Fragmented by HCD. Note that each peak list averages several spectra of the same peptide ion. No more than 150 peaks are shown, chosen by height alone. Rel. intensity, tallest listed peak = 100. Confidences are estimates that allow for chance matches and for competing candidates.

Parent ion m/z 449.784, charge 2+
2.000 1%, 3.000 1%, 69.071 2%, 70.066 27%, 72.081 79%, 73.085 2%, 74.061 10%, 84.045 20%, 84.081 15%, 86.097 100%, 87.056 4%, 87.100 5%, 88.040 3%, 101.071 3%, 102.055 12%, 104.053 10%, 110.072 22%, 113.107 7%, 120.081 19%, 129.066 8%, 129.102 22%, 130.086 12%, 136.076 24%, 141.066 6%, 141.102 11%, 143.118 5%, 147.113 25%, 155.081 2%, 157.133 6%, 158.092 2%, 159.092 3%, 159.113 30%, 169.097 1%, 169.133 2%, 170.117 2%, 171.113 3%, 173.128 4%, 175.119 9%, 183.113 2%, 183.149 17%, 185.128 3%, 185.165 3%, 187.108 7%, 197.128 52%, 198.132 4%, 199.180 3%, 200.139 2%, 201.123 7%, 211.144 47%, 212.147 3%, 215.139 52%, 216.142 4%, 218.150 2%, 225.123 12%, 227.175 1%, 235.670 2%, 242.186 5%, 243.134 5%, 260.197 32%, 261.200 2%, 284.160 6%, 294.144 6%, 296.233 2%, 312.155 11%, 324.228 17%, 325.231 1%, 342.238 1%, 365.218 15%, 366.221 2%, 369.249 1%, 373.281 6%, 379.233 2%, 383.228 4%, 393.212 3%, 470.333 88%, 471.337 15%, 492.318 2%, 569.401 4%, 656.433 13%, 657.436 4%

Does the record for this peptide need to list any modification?
No modification to report.

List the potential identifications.
ELSVPLIK, probability 99%

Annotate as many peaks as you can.
* 147.113 = y(1)
* 260.197 = y(2)
* 373.281 = y(3)
* 470.333 = y(4)
* 235.670 = y(4)^2+
* 569.401 = y(5)
* 656.433 = y(6)
* 243.134 = b(2)
* 129.102 = y(1)-18
* 130.086 = y(1)-17
* 242.186 = y(2)-18
* 225.123 = b(2)-18
* 312.155 = b(3)-18
* 102.055 = a(1)
* 215.139 = a(2)
* 159.113 = SV-28 internal
* 169.097 = SV-18 internal
* 169.133 = VP-28 internal
* 173.128 = LS-28 internal
* 183.113 = LS-18 internal
* 183.149 = PL-28 internal
* 187.108 = SV internal
* 197.128 = VP internal
* 199.180 = LI-28 internal
* 201.123 = LS internal
* 211.144 = PL internal
* 227.175 = LI internal
* 284.160 = SVP internal
* 324.228 = PLI internal
* 70.066 = imm(P)
* 72.081 = imm(V)
* 84.045 = imm(E-18)
* 84.081 = imm(K-17)
* 86.097 = imm(L/I)
* 73.085 = imm(V) isotope
* 87.100 = imm(L/I) isotope
* 198.132 = VP internal isotope
* 212.147 = PL internal isotope
* 216.142 = a(2) isotope
* 261.200 = y(2) isotope
* 325.231 = PLI internal isotope
* 471.337 = y(4) isotope
* 657.436 = y(6) isotope

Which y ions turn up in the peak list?
y1, y2, y3, y4, y5 and y6.

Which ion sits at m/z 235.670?
m/z 235.670, ion y(4)^2+, the last 4 residues (PLIK), charge 2+.

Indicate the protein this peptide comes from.
RNase E specificity factor CsrD (csrD, P13518), residues 106 to 113.

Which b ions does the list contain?
b2.